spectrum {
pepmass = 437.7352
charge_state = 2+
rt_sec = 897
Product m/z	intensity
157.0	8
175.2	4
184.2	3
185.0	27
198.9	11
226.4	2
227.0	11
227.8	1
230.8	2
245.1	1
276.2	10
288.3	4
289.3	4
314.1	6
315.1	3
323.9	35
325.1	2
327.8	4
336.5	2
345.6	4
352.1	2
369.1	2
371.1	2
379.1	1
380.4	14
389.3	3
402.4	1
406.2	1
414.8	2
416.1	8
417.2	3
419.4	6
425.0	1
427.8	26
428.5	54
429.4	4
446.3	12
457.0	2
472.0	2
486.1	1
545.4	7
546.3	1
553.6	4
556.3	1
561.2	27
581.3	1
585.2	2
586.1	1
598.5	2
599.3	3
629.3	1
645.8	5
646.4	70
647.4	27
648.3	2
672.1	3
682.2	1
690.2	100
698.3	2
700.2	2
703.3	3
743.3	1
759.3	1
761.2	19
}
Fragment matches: 185.0 b2 | 276.2 y2 | 314.1 b3 | 345.6 y6++ | 389.3 y3 | 428.5 prec-H2O++ | 446.3 y4 | 561.2 y5 | 599.3 b6 | 690.2 y6 | 761.2 y7
Peptide: LAEDGLTR (almost certain, 99%)
Molecular formula: C36H63N11O14 | Monoisotopic mass: 873.4556 Da | Error: +0.3 ppm | Bonds covered: 6 of 7 | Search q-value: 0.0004 | Protein match: Valine--tRNA ligase (valS, A0A2T5IR62) | Position in protein: 100-107 | Organism: Trichococcus patagoniensis | Order taken from the database: T7-R8

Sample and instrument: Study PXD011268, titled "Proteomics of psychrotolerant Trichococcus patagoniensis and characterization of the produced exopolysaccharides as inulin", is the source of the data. Material from Trichococcus patagoniensis was analysed. The sample: strain: DSM 18806T; material: cells; treatment: growth at 30 °C; extract: French press lysate, in-gel tryptic digest; fraction: gel slice a. The proteins had been digested by trypsin. The measurements used LTQ Orbitrap as the mass spectrometer and CID for fragmentation. Fragment m/z values are accurate only to about 0.5.